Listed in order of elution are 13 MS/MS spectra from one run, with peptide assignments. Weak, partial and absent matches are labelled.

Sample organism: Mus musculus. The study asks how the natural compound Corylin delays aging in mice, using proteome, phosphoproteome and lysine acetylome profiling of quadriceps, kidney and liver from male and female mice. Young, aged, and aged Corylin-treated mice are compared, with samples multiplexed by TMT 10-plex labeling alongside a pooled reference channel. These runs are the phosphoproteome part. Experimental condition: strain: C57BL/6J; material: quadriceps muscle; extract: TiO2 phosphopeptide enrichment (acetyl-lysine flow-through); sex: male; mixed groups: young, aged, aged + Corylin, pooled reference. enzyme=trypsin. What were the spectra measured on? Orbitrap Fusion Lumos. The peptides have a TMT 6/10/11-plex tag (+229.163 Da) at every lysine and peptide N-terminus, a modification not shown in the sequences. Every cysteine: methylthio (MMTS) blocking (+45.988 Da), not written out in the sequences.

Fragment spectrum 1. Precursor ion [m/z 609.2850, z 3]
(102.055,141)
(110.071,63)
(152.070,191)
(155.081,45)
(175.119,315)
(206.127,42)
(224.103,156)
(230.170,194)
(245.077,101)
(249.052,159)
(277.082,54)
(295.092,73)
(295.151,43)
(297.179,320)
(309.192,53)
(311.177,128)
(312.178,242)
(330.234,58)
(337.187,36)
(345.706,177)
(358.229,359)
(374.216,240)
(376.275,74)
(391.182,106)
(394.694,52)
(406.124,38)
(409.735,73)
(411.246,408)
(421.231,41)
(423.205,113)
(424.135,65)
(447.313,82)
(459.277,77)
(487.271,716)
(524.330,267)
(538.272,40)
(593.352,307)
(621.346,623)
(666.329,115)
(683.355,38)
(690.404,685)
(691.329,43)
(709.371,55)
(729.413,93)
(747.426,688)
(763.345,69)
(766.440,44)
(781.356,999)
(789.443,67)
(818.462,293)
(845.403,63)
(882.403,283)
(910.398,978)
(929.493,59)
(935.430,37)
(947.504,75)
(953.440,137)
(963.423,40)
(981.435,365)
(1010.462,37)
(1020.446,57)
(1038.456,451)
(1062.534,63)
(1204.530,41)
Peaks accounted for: 175.119 -> y_1, 312.178 -> y_2, 411.246 -> y_3, 206.127 -> y_3++, 524.330 -> y_4, 691.329 -> y_5, 394.694 -> y_6++, 845.403 -> y_7, 423.205 -> y_7++, 358.229 -> b_1, 487.271 -> b_2, 981.435 -> b_6, 1038.456 -> b_7, 295.151 -> y_2-NH3, 593.352 -> y_5-H3PO4, 297.179 -> y_5-H3PO4++, 690.404 -> y_6-H3PO4, 345.706 -> y_6-H3PO4++, 747.426 -> y_7-H3PO4, 374.216 -> y_7-H3PO4++, 963.423 -> b_6-H2O, 1020.446 -> b_7-H2O, 1204.530 -> b_9-H3PO4, 330.234 -> a_1, 459.277 -> a_2, 953.440 -> a_6, 1010.462 -> a_7, 155.081 -> int(GP), 245.077 -> int(DE), 102.055 -> imm E, 110.071 -> imm H, 230.170 -> cleaved tag
Peptide: QEYDESGPS(ph)IVHR
Chance of being right: 99%
Mods: phosphorylation on S9 | Bonds covered: 9 of 12 | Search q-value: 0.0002 | Precursor neutral mass: 1824.833 Da | Residues the ladder does not order: Y3-S6

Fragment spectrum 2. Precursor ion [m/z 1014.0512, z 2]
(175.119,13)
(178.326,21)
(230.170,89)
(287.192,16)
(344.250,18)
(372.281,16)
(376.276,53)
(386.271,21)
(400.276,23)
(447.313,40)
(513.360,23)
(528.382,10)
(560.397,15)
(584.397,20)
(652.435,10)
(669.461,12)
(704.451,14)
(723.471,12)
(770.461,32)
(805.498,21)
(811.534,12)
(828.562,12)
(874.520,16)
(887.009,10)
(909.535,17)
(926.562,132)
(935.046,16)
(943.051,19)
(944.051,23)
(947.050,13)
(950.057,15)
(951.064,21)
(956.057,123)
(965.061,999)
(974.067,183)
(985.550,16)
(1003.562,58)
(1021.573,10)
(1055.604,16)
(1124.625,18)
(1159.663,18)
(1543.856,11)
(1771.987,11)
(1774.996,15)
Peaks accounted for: 175.119 -> y_1, 287.192 -> b_1, 400.276 -> b_2, 513.360 -> b_3, 584.397 -> b_4, 770.461 -> b_6, 1159.663 -> y_9-H3PO4, 372.281 -> a_2, 965.061 -> prec-H3PO4++, 230.170 -> cleaved tag
Peptide: GILAADES(ph)TGSIAKR
Chance of being right: 40%
Other contenders: GILAADESTGS(ph)IAKR 35%; GILAADEST(ph)GSIAKR 15%
These differ only in where the modification sits.
Precursor neutral mass: 2026.088 Da

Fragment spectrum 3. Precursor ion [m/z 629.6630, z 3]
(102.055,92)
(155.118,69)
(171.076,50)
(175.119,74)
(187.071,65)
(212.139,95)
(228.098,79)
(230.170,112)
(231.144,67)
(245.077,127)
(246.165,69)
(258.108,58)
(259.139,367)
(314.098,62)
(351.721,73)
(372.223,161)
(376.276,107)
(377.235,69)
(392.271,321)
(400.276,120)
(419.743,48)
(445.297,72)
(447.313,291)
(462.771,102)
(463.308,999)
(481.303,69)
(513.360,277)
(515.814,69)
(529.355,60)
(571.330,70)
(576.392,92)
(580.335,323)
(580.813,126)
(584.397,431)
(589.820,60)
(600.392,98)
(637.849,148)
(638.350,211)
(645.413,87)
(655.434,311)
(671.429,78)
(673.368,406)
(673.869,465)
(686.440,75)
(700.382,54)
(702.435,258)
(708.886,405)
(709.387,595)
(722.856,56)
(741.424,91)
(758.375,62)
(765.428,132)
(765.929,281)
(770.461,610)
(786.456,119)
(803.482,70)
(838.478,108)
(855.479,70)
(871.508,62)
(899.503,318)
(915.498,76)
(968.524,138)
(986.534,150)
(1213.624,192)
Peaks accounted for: 376.276 -> y_1, 447.313 -> y_2, 400.276 -> b_2, 513.360 -> b_3, 584.397 -> b_4, 655.434 -> b_5, 770.461 -> b_6, 899.503 -> b_7, 986.534 -> b_8, 968.524 -> b_8-H2O, 871.508 -> a_7, 258.108 -> int(AAD), 102.055 -> imm E, 230.170 -> cleaved tag
Peptide: GILAADESVGS(ph)MAK
Chance of being right: 98%
Mods: phosphorylation on S11 | Bonds covered: 9 of 13 | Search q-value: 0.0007 | Protein match: Fructose-bisphosphate aldolase C (Aldoc, P05063) | Position in protein: 29-42 | Protein's organism: Mus musculus | Precursor neutral mass: 1885.967 Da | Residues the ladder does not order: G1-I2, V9-M12

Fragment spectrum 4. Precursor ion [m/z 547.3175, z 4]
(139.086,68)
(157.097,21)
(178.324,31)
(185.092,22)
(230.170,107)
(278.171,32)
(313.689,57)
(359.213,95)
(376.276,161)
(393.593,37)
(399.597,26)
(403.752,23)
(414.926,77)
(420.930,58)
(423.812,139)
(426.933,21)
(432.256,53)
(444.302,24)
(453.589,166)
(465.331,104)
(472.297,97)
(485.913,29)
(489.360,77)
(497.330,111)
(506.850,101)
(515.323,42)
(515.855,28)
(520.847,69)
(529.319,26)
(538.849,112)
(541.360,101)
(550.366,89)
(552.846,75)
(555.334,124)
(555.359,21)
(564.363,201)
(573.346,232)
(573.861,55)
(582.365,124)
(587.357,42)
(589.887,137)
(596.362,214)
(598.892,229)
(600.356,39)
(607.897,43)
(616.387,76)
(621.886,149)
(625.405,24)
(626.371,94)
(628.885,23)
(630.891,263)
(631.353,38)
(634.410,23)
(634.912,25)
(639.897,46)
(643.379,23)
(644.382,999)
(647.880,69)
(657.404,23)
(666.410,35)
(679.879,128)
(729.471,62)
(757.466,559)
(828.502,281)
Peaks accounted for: 376.276 -> y_1, 489.360 -> y_2, 423.812 -> y_3++, 497.330 -> y_4++, 631.353 -> y_6++, 679.879 -> y_7++, 453.589 -> y_7+++, 359.213 -> b_1, 472.297 -> b_2, 573.346 -> b_3, 644.382 -> b_4, 757.466 -> b_5, 828.502 -> b_6, 465.331 -> y_4-CH4SO++, 538.849 -> y_5-H3PO4++, 582.365 -> y_6-H3PO4++, 630.891 -> y_7-H3PO4++, 647.880 -> y_7-CH4SO++, 666.410 -> y_8-H3PO4++, 555.334 -> b_3-H2O, 626.371 -> b_4-H2O, 444.302 -> a_2, 616.387 -> a_4, 729.471 -> a_5, 157.097 -> int(PS-CO), 185.092 -> int(PS), 230.170 -> cleaved tag
Peptide: EITALAPST(ph)M(ox)KIK
Chance of being right: 90%
Other contenders: EITALAPS(ph)TM(ox)KIK 10%
These differ only in where the modification sits.
Mods: phosphorylation on T9 and oxidation on M10 | Bonds covered: 11 of 12 | Precursor neutral mass: 2185.241 Da | Residues the ladder does not order: S8-T9

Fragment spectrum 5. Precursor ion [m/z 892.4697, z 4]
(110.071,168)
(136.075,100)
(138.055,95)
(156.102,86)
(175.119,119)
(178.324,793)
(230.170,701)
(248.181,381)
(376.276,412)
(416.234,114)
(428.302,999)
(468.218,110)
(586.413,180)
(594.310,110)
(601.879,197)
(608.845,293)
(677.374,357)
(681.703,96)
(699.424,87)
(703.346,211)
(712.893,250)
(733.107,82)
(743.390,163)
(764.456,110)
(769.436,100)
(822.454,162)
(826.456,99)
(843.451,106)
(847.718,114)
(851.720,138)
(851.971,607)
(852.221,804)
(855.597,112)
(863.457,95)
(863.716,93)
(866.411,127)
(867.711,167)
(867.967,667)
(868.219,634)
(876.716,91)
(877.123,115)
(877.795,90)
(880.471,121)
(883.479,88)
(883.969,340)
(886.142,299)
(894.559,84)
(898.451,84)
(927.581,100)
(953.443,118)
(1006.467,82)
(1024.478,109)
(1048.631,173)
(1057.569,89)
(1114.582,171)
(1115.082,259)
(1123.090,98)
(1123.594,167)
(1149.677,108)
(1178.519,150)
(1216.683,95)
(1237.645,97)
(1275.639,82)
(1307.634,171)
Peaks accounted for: 376.276 -> y_1, 586.413 -> y_3, 855.597 -> y_5, 428.302 -> y_5++, 416.234 -> b_2, 703.346 -> b_5, 866.411 -> b_6, 953.443 -> b_7, 1024.478 -> b_8, 927.581 -> y_13-H3PO4++, 1048.631 -> y_16-H3PO4++, 1149.677 -> y_18-H3PO4++, 1006.467 -> b_8-H2O, 1307.634 -> b_22-H3PO4++, 867.967 -> prec-H3PO4++++, 136.075 -> imm Y, 230.170 -> cleaved tag, 868.219 -> prec-H3PO4++++ isotope
Peptide: ADSAEYSAM(ox)TTGGQSS(ph)AKLSVDLRPLK
Chance of being right: 35%
Other contenders: ADSAEYSAM(ox)TTGGQS(ph)SAKLSVDLRPLK 30%; ADSAEYSAM(ox)TTGGQSSAKLS(ph)VDLRPLK 25%
These differ only in where the modification sits.
Protein match: Myosin-binding protein C, slow-type (Mybpc1, A0A571BEN1) | Position in protein: 395-421 | Protein's organism: Mus musculus | Precursor neutral mass: 3565.850 Da

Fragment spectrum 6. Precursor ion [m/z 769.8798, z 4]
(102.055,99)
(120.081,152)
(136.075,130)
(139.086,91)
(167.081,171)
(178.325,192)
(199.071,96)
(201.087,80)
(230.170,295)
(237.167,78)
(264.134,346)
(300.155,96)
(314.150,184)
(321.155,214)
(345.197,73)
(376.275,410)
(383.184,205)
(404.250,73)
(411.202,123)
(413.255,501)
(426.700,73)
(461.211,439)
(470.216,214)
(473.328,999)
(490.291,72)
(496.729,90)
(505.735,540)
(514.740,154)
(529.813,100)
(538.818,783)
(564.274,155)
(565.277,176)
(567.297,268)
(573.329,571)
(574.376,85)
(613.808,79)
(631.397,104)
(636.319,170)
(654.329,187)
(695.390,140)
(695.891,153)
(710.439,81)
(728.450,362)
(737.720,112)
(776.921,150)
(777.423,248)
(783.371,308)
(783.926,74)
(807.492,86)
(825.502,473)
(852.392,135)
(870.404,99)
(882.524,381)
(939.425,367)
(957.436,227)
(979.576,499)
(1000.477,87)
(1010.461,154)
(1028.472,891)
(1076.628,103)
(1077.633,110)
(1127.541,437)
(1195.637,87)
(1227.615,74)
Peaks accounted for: 376.275 -> y_1, 473.328 -> y_2, 237.167 -> y_2++, 574.376 -> y_3, 631.397 -> y_4, 728.450 -> y_5, 825.502 -> y_6, 413.255 -> y_6++, 882.524 -> y_7, 979.576 -> y_8, 490.291 -> y_8++, 1076.628 -> y_9, 538.818 -> y_9++, 567.297 -> b_3, 654.329 -> b_4, 783.371 -> b_5, 870.404 -> b_6, 957.436 -> b_7, 1028.472 -> b_8, 1127.541 -> b_9, 710.439 -> y_5-H2O, 807.492 -> y_6-H2O, 404.250 -> y_6-H2O++, 529.813 -> y_9-H2O++, 573.329 -> y_10-H3PO4++, 613.808 -> y_10-NH3++, 695.390 -> y_12-H3PO4++, 776.921 -> y_13-H3PO4++, 636.319 -> b_4-H2O, 852.392 -> b_6-H2O, 939.425 -> b_7-H2O, 1010.461 -> b_8-H2O, 1000.477 -> a_8, 201.087 -> int(AE), 300.155 -> int(VAE), 102.055 -> imm E, 120.081 -> imm F, 136.075 -> imm Y, 230.170 -> cleaved tag, 695.891 -> y_12-H3PO4++ isotope, 777.423 -> y_13-H3PO4++ isotope, 1077.633 -> y_9 isotope
Peptide: SSYSESSAVVAEYPFS(ph)PPGPPGTPK
Chance of being right: 99%
Mods: phosphorylation on S16 | Bonds covered: 16 of 24 | Protein match: Titin (Ttn, A2ASS6) | Position in protein: 27359-27383 | Protein's organism: Mus musculus | Precursor neutral mass: 3075.490 Da | Residues the ladder does not order: S1-Y3, V10-S16

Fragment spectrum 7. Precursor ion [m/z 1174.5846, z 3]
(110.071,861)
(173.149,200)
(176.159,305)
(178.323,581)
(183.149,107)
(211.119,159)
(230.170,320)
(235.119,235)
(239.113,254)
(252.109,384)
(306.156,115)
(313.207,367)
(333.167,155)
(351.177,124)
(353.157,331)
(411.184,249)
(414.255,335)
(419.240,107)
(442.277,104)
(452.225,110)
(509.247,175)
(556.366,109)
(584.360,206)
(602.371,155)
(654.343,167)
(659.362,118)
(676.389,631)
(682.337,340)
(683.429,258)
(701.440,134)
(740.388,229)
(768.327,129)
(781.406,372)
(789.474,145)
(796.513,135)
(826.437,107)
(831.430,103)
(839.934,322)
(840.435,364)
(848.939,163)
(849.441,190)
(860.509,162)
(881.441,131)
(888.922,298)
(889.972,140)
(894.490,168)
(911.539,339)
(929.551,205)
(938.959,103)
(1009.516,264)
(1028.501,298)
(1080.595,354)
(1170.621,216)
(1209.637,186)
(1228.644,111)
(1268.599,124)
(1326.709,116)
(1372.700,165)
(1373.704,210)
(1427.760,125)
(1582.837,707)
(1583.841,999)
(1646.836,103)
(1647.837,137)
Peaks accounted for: 740.388 -> y_6, 1646.836 -> y_14, 411.184 -> b_1, 682.337 -> b_4, 781.406 -> b_5, 894.490 -> b_6, 1009.516 -> b_7, 1268.599 -> b_10, 888.922 -> b_15++, 442.277 -> y_4-CH4SO, 676.389 -> y_6-CH4SO, 789.474 -> y_7-CH4SO, 860.509 -> y_8-CH4SO, 1080.595 -> y_10-CH4SO, 1209.637 -> y_11-CH4SO, 1372.700 -> y_12-CH4SO, 1582.837 -> y_14-CH4SO, 414.255 -> b_2-H3PO4, 584.360 -> b_4-H3PO4, 683.429 -> b_5-H3PO4, 796.513 -> b_6-H3PO4, 911.539 -> b_7-H3PO4, 1170.621 -> b_10-H3PO4, 1326.709 -> b_12-H3PO4, 1427.760 -> b_13-H3PO4, 839.934 -> b_15-H3PO4++, 654.343 -> a_4, 306.156 -> int(PHA), 351.177 -> int(HNV), 353.157 -> int(THN), 419.240 -> int(ALPH), 452.225 -> int(VTHN), 110.071 -> imm H, 230.170 -> cleaved tag, 840.435 -> b_15-H3PO4++ isotope, 1373.704 -> y_12-CH4SO isotope, 1583.841 -> y_14-CH4SO isotope, 1647.837 -> y_14 isotope
Peptide: T(ph)TGIVLDSGDGVTHNVPIYEGYALPHAIM(ox)R
Chance of being right: 85%
Other contenders: other 15%
Mods: phosphorylation on T1 and oxidation on M29 | Bonds covered: 9 of 29 | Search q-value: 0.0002 | Precursor neutral mass: 3520.732 Da | Residues the ladder does not order: T2-I4, S8-D10, G11-N15, P17-L24, P25-R30

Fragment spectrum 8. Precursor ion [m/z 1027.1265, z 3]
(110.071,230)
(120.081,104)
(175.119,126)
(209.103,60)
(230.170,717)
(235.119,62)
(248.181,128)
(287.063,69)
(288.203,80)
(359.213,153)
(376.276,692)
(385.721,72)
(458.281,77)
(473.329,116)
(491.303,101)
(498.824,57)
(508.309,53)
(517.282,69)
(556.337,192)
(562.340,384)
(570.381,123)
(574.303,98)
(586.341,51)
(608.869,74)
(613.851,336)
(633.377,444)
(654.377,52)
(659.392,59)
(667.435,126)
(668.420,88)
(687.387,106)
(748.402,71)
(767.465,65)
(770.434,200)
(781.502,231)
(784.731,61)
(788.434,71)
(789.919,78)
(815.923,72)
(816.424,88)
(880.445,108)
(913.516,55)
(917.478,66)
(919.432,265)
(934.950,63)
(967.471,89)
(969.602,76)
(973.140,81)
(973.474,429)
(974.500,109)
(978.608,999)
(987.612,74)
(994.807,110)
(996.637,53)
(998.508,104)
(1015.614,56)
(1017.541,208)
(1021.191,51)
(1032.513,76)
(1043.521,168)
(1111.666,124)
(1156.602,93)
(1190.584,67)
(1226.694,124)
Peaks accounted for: 376.276 -> y_1, 491.303 -> y_2, 562.340 -> y_3, 633.377 -> y_4, 770.434 -> y_5, 385.721 -> y_5++, 919.432 -> y_6, 1032.513 -> y_7, 1190.584 -> y_9, 996.637 -> b_7, 498.824 -> b_7++, 1111.666 -> b_8, 556.337 -> b_8++, 1226.694 -> b_9, 613.851 -> b_9++, 654.377 -> b_4-NH3, 767.465 -> b_5-NH3, 110.071 -> imm H, 230.170 -> cleaved tag
Peptide: DRVAILVDDM(ox)ADT(ph)CGTICHAADK
Chance of being right: 85%
Other contenders: DRVAILVDDM(ox)ADTCGT(ph)ICHAADK 5%
These differ only in where the modification sits.
Mods: oxidation on M10 and phosphorylation on T13 | Bonds covered: 11 of 22 | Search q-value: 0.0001 | Precursor neutral mass: 3078.358 Da | Residues the ladder does not order: D1-V7, M10-C14, G15-T16

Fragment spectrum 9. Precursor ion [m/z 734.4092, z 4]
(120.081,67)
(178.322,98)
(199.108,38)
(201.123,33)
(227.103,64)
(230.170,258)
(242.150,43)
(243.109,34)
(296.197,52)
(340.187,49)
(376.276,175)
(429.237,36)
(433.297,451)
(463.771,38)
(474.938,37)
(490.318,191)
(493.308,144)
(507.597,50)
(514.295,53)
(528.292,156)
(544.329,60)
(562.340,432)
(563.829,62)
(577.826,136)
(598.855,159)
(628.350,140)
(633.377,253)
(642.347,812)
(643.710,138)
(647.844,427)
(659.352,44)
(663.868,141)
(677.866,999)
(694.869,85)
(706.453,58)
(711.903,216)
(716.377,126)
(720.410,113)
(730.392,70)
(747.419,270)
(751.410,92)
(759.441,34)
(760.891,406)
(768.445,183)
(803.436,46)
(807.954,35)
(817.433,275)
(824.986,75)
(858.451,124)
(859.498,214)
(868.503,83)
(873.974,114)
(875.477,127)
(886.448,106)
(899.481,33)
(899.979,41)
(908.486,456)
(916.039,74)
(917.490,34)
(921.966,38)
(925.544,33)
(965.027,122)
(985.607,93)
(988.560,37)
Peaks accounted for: 376.276 -> y_1, 433.297 -> y_2, 562.340 -> y_3, 633.377 -> y_4, 747.419 -> y_5, 875.477 -> y_6, 988.560 -> y_7, 647.844 -> b_7++, 760.891 -> b_9++, 817.433 -> b_10++, 873.974 -> b_11++, 917.490 -> b_12++, 544.329 -> y_3-H2O, 730.392 -> y_5-NH3, 858.451 -> y_6-NH3, 429.237 -> y_6-H2O++, 985.607 -> b_5-H3PO4, 493.308 -> b_5-H3PO4++, 598.855 -> b_7-H3PO4++, 711.903 -> b_9-H3PO4++, 768.445 -> b_10-H3PO4++, 824.986 -> b_11-H3PO4++, 868.503 -> b_12-H3PO4++, 908.486 -> b_12-H2O++, 965.027 -> b_13-H2O++, 199.108 -> int(PE-CO), 201.123 -> int(LS), 227.103 -> int(PE), 242.150 -> int(LQ), 243.109 -> int(QN), 340.187 -> int(PEL), 230.170 -> cleaved tag
Peptide: ETKVS(ph)PNPELLSLLQNAEGK
Chance of being right: 90%
Other contenders: ET(ph)KVSPNPELLSLLQNAEGK 5%
These differ only in where the modification sits.
Mods: phosphorylation on S5 | Bonds covered: 12 of 19 | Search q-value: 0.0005 | Protein match: Synaptopodin-2 (Synpo2, Q91YE8) | Position in protein: 693-712 | Protein's organism: Mus musculus | Precursor neutral mass: 2933.608 Da | Residues the ladder does not order: E1-N7, P8-E9

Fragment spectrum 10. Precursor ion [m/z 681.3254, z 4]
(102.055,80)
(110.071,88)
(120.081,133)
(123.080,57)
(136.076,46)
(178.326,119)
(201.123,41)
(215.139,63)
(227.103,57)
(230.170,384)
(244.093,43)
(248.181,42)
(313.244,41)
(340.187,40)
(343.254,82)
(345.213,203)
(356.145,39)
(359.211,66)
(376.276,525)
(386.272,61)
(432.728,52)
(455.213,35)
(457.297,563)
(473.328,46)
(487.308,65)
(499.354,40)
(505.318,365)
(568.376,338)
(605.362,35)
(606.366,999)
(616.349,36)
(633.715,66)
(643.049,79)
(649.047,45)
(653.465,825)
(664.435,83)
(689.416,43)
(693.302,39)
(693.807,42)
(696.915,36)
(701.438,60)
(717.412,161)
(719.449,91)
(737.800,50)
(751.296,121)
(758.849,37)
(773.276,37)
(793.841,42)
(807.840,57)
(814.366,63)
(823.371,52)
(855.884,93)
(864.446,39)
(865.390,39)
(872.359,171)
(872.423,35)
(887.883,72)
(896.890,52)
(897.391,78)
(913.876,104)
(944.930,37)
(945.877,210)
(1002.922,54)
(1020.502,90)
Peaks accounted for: 376.276 -> y_1, 505.318 -> y_2, 606.366 -> y_3, 719.449 -> y_4, 343.254 -> b_1, 457.297 -> b_2, 717.412 -> b_4, 864.446 -> b_5, 751.296 -> b_10++, 807.840 -> b_11++, 872.359 -> b_12++, 945.877 -> b_13++, 487.308 -> y_2-H2O, 701.438 -> y_4-H2O, 1020.502 -> b_7-H3PO4, 758.849 -> b_11-H3PO4++, 823.371 -> b_12-H3PO4++, 896.890 -> b_13-H3PO4++, 689.416 -> a_4, 215.139 -> int(LT), 773.276 -> int(PCHIEM(ox)), 102.055 -> imm E, 110.071 -> imm H, 136.076 -> imm Y, 230.170 -> cleaved tag, 897.391 -> b_13-H3PO4++ isotope
Peptide: INPYM(ox)SS(ph)PCHIEM(ox)ILTEK
Chance of being right: 80%
Other contenders: INPYM(ox)S(ph)SPCHIEM(ox)ILTEK 20%
These differ only in where the modification sits.
Precursor neutral mass: 2721.272 Da

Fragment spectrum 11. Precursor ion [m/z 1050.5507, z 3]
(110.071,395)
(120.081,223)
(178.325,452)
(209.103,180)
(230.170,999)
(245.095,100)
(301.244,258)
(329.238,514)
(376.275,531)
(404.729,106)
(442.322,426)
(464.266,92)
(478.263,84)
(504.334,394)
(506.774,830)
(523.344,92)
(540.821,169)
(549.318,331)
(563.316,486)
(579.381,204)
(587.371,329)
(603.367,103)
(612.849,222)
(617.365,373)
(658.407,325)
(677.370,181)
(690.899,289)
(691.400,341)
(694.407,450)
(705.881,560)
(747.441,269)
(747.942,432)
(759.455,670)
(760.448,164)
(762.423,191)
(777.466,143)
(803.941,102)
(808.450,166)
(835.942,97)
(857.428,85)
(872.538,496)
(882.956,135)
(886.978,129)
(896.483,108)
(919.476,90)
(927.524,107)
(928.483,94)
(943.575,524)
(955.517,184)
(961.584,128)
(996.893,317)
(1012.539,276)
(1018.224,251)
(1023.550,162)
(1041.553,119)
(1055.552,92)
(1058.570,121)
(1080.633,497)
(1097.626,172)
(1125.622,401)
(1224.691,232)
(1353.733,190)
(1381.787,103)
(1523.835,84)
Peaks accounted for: 376.275 -> y_1, 504.334 -> y_2, 857.428 -> y_5, 1041.553 -> y_7, 329.238 -> b_1, 442.322 -> b_2, 579.381 -> b_3, 694.407 -> b_4, 808.450 -> b_5, 404.729 -> b_5++, 955.517 -> b_6, 478.263 -> b_6++, 1012.539 -> b_7, 506.774 -> b_7++, 1125.622 -> b_8, 563.316 -> b_8++, 1224.691 -> b_9, 612.849 -> b_9++, 1353.733 -> b_10, 677.370 -> b_10++, 705.881 -> b_11++, 1523.835 -> b_12, 762.423 -> b_12++, 835.942 -> b_13++, 587.371 -> y_3-H3PO4, 658.407 -> y_4-H3PO4, 759.455 -> y_5-H3PO4, 872.538 -> y_6-H3PO4, 943.575 -> y_7-H3PO4, 1023.550 -> y_7-H2O, 1080.633 -> y_8-H3PO4, 540.821 -> y_8-H3PO4++, 1381.787 -> y_11-H3PO4, 691.400 -> y_11-H3PO4++, 928.483 -> b_15-NH3++, 301.244 -> a_1, 927.524 -> a_6, 1097.626 -> a_8, 209.103 -> int(HA), 110.071 -> imm H, 120.081 -> imm F, 230.170 -> cleaved tag
Peptide: VIHDNFGIVEGLM(ox)TTVHAITAT(ph)QK
Chance of being right: 99%
Mods: oxidation on M13 and phosphorylation on T22 | Bonds covered: 17 of 23 | Precursor neutral mass: 3148.630 Da | Residues the ladder does not order: T14-H17, A18-I19, T20-T22

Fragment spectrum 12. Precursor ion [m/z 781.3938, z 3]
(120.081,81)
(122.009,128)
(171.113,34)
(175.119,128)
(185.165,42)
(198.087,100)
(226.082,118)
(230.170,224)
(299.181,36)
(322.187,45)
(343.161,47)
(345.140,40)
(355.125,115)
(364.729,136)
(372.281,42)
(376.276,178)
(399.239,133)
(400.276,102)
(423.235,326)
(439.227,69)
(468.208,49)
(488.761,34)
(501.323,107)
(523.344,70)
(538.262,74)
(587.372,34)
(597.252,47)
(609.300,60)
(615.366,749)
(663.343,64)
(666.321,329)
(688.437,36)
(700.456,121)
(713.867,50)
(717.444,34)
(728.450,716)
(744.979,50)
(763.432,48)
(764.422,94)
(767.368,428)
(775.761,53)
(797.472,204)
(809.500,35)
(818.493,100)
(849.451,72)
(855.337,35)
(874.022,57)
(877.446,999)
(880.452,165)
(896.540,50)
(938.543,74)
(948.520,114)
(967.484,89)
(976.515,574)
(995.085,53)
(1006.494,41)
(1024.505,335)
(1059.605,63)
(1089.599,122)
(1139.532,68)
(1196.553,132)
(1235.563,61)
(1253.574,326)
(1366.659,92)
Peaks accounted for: 175.119 -> y_1, 322.187 -> y_2, 423.235 -> y_3, 538.262 -> y_4, 609.300 -> y_5, 666.321 -> y_6, 767.368 -> y_7, 880.452 -> y_8, 967.484 -> y_9, 1024.505 -> y_10, 1139.532 -> y_11, 1196.553 -> y_12, 1253.574 -> y_13, 1366.659 -> y_14, 400.276 -> b_2, 501.323 -> b_3, 615.366 -> b_4, 728.450 -> b_5, 877.446 -> b_6, 976.515 -> b_7, 1089.599 -> b_8, 1006.494 -> y_10-H2O, 1235.563 -> y_13-H2O, 372.281 -> a_2, 587.372 -> a_4, 700.456 -> a_5, 849.451 -> a_6, 948.520 -> a_7, 171.113 -> int(IG), 343.161 -> int(IGGD), 345.140 -> int(TGAD), 120.081 -> imm F, 230.170 -> cleaved tag
Peptide: GITNLCVIGGDGSLTGADTFR
Chance of being right: 99%
Mods: only the fixed ones | Bonds covered: 19 of 20 | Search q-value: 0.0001 | Protein match: ATP-dependent 6-phosphofructokinase, muscle type (Pfkm, P47857) | Position in protein: 109-129 | Protein's organism: Mus musculus | Precursor neutral mass: 2341.160 Da | Residues the ladder does not order: G1-I2

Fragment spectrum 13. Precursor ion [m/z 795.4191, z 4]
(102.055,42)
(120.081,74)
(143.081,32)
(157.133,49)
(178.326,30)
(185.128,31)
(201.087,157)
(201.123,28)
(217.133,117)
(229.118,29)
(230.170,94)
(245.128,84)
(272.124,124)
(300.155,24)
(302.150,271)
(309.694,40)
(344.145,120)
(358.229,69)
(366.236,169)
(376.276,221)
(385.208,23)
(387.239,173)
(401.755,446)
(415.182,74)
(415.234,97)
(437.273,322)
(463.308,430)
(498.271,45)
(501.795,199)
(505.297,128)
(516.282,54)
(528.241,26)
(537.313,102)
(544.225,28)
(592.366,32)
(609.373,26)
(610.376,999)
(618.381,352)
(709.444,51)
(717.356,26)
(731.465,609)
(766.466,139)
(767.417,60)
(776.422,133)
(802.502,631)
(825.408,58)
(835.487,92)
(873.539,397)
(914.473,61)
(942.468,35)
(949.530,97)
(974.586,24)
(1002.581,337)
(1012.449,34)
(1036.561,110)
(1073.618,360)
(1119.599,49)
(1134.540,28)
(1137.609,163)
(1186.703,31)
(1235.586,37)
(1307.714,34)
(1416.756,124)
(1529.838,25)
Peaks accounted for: 376.276 -> y_1, 463.308 -> y_2, 610.376 -> y_3, 709.444 -> y_4, 766.466 -> y_5, 1134.540 -> y_8, 1235.586 -> y_9, 825.408 -> y_13++, 358.229 -> b_1, 505.297 -> b_2, 618.381 -> b_3, 731.465 -> b_4, 802.502 -> b_5, 873.539 -> b_6, 1002.581 -> b_7, 1073.618 -> b_8, 1186.703 -> b_9, 1416.756 -> b_11, 1529.838 -> b_12, 592.366 -> y_3-H2O, 835.487 -> y_6-H3PO4, 949.530 -> y_7-H3PO4, 1036.561 -> y_8-H3PO4, 1137.609 -> y_9-H3PO4, 1307.714 -> y_11-H3PO4, 776.422 -> y_13-H3PO4++, 974.586 -> a_7, 143.081 -> int(AA), 157.133 -> int(LA-CO), 185.128 -> int(LA), 201.087 -> int(AE), 201.123 -> int(ID-CO), 217.133 -> int(PF-CO), 229.118 -> int(ID), 245.128 -> int(PF), 272.124 -> int(AAE), 300.155 -> int(AID), 302.150 -> int(PFG), 344.145 -> int(IDD), 385.208 -> int(LAAE), 415.182 -> int(AIDD), 415.234 -> int(IPFG), 516.282 -> int(PFGIT), 102.055 -> imm E, 120.081 -> imm F, 230.170 -> cleaved tag
Peptide: QFLLAAEAIDDIPFGITSNS(ph)GVFSK
Chance of being right: 95%
Mods: phosphorylation on S20 | Bonds covered: 18 of 24 | Protein match: Protein disulfide-isomerase (P4hb, P09103) | Position in protein: 173-197 | Protein's organism: Mus musculus | Precursor neutral mass: 3177.647 Da | Residues the ladder does not order: P13-I16, S18-S20